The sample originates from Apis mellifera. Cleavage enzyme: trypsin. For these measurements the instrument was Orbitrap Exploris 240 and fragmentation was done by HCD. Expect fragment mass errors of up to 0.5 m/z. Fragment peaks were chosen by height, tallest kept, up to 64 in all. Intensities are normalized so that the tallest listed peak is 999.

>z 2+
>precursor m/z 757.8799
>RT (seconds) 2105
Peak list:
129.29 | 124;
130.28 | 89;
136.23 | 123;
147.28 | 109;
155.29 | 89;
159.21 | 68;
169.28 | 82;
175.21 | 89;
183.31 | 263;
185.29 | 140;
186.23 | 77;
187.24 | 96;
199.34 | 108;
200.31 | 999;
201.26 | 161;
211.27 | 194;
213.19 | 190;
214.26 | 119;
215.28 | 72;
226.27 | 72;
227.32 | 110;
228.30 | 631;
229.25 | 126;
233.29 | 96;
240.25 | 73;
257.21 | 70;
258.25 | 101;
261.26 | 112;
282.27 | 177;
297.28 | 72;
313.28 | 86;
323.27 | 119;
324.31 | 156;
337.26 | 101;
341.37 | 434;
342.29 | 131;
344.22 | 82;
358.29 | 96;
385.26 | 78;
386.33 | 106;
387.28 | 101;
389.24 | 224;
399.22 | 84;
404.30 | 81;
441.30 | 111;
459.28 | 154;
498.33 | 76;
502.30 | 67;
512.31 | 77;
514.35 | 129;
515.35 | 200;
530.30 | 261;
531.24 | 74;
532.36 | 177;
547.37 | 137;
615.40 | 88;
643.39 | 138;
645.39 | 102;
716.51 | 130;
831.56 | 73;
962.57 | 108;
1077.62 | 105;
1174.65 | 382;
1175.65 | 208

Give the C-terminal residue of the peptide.
Lysine (K)

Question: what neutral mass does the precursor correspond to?
1513.745 Da, obtained as 2 × (m/z − 1.00728).

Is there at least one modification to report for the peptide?
None to report.

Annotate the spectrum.
| m/z | ion |
|---|---|
| 147.28 | y1 |
| 404.30 | y3 |
| 532.36 | y4 |
| 645.39 | y5 |
| 716.51 | y6 |
| 831.56 | y7 |
| 962.57 | y8 |
| 1077.62 | y9 |
| 1174.65 | y10 |
| 228.30 | b2 |
| 341.37 | b3 |
| 129.29 | y1-H2O |
| 258.25 | y2-H2O |
| 386.33 | y3-H2O |
| 514.35 | y4-H2O |
| 515.35 | y4-NH3 |
| 211.27 | b2-NH3 |
| 323.27 | b3-H2O |
| 324.31 | b3-NH3 |
| 200.31 | a2 |
| 313.28 | a3 |
| 1175.65 | y10 iso1 |

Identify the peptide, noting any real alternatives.
NLLPDMDAIQQEK
P(correct): 99%
Could also be: n/a